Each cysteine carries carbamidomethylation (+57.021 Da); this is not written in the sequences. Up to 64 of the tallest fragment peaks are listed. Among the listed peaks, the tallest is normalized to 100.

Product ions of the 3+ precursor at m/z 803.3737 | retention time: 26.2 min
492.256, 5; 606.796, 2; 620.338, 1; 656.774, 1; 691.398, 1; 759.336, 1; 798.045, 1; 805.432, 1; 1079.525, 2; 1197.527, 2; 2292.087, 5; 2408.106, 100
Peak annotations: 492.256 y4, 805.432 y7 +NAK, 1197.527 b11, 656.774 b12^2 +D, 1079.525 y10-17, 2408.106 prec
Putative IDs:
* DHTPRPSSFGDDGFSNAKPYGR: 60%
* another sequence or form: 40%
Neutral mass: 2407.099 Da

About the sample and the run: Sample: Caulobacter vibrioides NA1000. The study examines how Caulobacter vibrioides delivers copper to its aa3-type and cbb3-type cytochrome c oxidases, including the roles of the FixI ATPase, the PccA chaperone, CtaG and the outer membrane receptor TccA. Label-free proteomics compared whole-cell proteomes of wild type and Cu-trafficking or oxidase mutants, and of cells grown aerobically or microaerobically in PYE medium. The sample: strain: NA1000; material: whole cells. Proteins were proteolysed with trypsin. Mass spectrometer used: timsTOF Pro.